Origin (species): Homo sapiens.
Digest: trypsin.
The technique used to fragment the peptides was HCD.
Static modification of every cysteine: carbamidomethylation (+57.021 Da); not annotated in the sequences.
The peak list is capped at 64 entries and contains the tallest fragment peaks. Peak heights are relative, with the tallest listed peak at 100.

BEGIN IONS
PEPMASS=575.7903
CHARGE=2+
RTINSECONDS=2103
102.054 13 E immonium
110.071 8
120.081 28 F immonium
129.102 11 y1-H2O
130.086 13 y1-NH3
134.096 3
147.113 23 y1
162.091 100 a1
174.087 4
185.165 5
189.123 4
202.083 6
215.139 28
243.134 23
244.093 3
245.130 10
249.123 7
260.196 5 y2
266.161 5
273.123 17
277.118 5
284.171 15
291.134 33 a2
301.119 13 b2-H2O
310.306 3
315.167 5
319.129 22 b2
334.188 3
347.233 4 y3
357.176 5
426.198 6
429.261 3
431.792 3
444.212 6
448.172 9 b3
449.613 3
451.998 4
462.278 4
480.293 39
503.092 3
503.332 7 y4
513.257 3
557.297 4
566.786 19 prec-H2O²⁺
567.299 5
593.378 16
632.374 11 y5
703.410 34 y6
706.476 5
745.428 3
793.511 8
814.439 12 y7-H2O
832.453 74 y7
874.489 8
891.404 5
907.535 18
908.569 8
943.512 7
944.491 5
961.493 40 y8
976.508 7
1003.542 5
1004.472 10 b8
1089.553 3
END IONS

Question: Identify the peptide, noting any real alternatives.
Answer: [Acetyl]-FEEAERSLK, 0.99

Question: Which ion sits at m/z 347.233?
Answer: m/z 347.233: y3, the last 3 residues (SLK), charge 1+.

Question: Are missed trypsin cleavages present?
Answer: Uncut after R6; total 1.

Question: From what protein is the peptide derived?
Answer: Glucosidase 2 subunit beta (PRKCSH, P14314), residues 377 to 385.

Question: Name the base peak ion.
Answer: m/z 162.091 is assigned as a1, that is, the first residue (F), charge 1+, minus CO.